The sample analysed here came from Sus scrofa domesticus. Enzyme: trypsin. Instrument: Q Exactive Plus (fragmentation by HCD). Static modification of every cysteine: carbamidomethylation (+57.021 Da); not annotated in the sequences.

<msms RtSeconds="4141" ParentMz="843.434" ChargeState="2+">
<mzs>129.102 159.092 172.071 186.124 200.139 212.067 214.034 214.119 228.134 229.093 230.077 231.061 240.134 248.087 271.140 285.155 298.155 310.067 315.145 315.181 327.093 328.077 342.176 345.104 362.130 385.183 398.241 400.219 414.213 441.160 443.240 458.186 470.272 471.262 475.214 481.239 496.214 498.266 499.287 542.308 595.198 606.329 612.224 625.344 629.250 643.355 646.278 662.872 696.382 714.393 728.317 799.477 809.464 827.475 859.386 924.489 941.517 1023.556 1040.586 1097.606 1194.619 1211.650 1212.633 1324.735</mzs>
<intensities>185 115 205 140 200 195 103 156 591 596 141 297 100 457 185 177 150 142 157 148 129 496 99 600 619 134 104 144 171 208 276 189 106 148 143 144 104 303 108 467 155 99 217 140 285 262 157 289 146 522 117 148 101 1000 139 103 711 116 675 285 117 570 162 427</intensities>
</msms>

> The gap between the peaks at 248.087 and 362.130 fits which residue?
For a gap of 114.043, the match is asparagine (N), with residue mass 114.043.

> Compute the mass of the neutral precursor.
1684.853 Da = 2 × (m/z − 1.00728).

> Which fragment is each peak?
248.087 is y2 | 362.130 is y3 | 475.214 is y4 | 646.278 is y6 | 859.386 is y8 | 315.181 is b2 | 443.240 is b3 | 542.308 is b4 | 643.355 is b5 | 714.393 is b6 | 827.475 is b7 | 941.517 is b8 | 471.262 is b8++ | 1040.586 is b9 | 1097.606 is b10 | 1211.650 is b11 | 606.329 is b11++ | 1324.735 is b12 | 662.872 is b12++ | 230.077 is y2-H2O | 231.061 is y2-NH3 | 345.104 is y3-NH3 | 458.186 is y4-NH3 | 629.250 is y6-NH3 | 728.317 is y7-NH3 | 298.155 is b2-NH3 | 625.344 is b5-H2O | 696.382 is b6-H2O | 809.464 is b7-H2O | 924.489 is b8-NH3 | 1023.556 is b9-NH3 | 1194.619 is b11-NH3 | 799.477 is a7 | 172.071 is internal GN | 186.124 is internal NV-CO | 200.139 is internal QV-CO | 214.119 is internal NV | 228.134 is internal QV | 229.093 is internal NN | 271.140 is internal NVG | 285.155 is internal GNI | 315.145 is internal WQ | 342.176 is internal NIN | 385.183 is internal NVGN | 398.241 is internal AINV | 400.219 is internal QVTA | 414.213 is internal WQV | 159.092 is immonium W

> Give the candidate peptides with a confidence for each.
{"KWQVTAINVGNINND": "99%"}

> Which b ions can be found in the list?
b2, b3, b4, b5, b6, b7, b8, b9, b10, b11 and b12.